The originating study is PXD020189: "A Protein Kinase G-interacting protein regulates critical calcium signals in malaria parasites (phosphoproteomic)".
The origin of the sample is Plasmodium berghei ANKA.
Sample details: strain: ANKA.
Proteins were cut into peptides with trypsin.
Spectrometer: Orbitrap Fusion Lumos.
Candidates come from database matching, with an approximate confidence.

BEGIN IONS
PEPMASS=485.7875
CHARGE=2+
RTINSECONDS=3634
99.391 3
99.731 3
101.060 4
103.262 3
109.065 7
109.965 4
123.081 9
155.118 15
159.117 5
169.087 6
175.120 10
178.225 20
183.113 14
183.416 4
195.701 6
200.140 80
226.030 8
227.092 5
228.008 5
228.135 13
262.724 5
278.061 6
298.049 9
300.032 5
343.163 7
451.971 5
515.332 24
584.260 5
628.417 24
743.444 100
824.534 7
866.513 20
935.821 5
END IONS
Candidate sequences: {"NIDINLLR": "98%"}
Chemical formula: C42H75N13O13
Bond coverage: 4 of 7
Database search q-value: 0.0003
From protein: Dynein heavy chain, putative (PBANKA_0615700, A0A509AM44)
Order not shown by the fragments: N1-I2, N5-L7
Matched peaks: y(1) (175.120), y(4) (515.332), y(5) (628.417), y(6) (743.444), b(2) (228.135), b(3) (343.163), a(2) (200.140)